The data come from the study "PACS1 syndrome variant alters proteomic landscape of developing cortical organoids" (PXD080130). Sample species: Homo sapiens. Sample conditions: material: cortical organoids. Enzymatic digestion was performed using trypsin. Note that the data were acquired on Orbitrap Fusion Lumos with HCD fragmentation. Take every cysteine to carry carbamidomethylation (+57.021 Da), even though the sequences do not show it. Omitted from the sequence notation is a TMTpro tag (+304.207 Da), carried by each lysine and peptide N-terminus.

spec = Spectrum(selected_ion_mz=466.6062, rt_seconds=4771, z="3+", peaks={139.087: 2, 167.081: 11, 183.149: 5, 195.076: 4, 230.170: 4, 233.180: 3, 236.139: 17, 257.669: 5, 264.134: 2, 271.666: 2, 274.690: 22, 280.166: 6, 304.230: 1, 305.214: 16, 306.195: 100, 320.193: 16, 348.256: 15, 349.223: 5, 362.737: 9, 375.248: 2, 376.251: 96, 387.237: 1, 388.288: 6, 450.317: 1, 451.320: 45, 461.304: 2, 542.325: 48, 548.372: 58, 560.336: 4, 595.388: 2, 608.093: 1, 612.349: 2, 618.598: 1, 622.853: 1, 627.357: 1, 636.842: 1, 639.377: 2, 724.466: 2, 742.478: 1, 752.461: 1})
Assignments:
ion	m/z
y1+	451.320
y2+	548.372
y2++	274.690
b1+	376.251
b3-H3PO4+	542.325
b4-H3PO4+	639.377
b5-H3PO4+	752.461
a1+	348.256
intact tag	305.214
Hits:
1) APS(ph)PLPK (secure)
Molecular formula: C49[13C]14H107N10[15N]4O18P
Explained intensity: 58%
Species: Homo sapiens
Precursor neutral mass: 1396.797 Da